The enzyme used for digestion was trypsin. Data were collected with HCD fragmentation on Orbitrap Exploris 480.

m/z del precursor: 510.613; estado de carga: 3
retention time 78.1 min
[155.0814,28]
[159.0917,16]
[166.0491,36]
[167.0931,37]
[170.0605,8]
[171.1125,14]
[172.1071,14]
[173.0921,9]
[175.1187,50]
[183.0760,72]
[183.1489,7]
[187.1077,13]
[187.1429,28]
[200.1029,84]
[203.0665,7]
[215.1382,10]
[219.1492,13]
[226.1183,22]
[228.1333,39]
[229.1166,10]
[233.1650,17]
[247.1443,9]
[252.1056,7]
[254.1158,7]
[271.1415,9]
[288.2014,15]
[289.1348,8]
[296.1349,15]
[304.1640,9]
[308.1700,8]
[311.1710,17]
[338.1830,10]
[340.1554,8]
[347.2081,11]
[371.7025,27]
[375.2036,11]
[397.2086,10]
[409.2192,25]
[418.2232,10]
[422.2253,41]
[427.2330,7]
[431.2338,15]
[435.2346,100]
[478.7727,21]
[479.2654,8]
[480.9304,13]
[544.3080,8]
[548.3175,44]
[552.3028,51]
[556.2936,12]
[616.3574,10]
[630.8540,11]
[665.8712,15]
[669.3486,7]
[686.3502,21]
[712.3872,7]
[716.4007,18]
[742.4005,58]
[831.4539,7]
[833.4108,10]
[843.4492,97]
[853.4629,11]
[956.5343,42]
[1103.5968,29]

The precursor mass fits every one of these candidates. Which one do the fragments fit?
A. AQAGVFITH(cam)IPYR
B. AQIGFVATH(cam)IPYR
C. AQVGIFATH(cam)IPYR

The answer is AQAGVFITH(cam)IPYR, option A.

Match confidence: 0.90
What each peak is:
172.1071 a2
175.1187 y1
183.0760 b2-NH3
187.1429 internal IT-CO
200.1029 b2
215.1382 internal IT
219.1492 internal VF-CO
228.1333 internal AGV
247.1443 internal VF
254.1158 b3-NH3
271.1415 b3
296.1349 internal TH(cam)
304.1640 internal GVF
308.1700 internal H(cam)I
338.1830 y2
371.7025 y5^2
375.2036 internal AGVF
409.2192 b5-H2O
422.2253 y6^2
427.2330 b5
435.2346 y3
478.7727 y7^2
548.3175 y4
552.3028 y8^2
556.2936 b6-H2O
665.8712 y11^2
669.3486 b12-H2O^2
742.4005 y5
843.4492 y6
956.5343 y7
1103.5968 y8